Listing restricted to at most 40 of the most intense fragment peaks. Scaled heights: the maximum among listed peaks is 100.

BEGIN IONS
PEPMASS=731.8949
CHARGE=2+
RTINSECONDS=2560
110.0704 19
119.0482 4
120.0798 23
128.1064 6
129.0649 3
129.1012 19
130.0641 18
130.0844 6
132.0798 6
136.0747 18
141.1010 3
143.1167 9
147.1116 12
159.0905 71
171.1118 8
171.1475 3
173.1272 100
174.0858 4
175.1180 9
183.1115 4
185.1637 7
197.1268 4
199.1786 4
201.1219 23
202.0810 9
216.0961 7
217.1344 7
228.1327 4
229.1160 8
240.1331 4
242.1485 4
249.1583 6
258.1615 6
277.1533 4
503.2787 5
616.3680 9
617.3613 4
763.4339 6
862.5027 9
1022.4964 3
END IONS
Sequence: LDDSGIVFIGAEVK
Assignment confidence: 0.90
Chemical formula: C66H107N15O22
Calculated mass: 1461.7715 Da
Explained intensity: 26%
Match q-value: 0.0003
Precursor neutral mass: 1461.775 Da
Order taken from the database: L1-D2, D3-I6, G10-V13
What each peak is: [(120.0798, "imm. F"), (129.1012, "y1-H2O"), (130.0844, "y1-NH3"), (147.1116, "y1"), (201.1219, "a2"), (229.1160, "b2"), (242.1485, "internal IGA"), (503.2787, "y5"), (616.3680, "y6"), (763.4339, "y7"), (862.5027, "y8")]

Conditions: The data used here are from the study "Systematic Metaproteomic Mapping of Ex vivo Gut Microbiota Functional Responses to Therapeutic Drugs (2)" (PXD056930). Sample conditions: organism: human gut metagenome; material: feces (ex vivo cultured gut microbiota). Digest: trypsin. Instrument: Orbitrap Exploris 480 (fragmentation by HCD).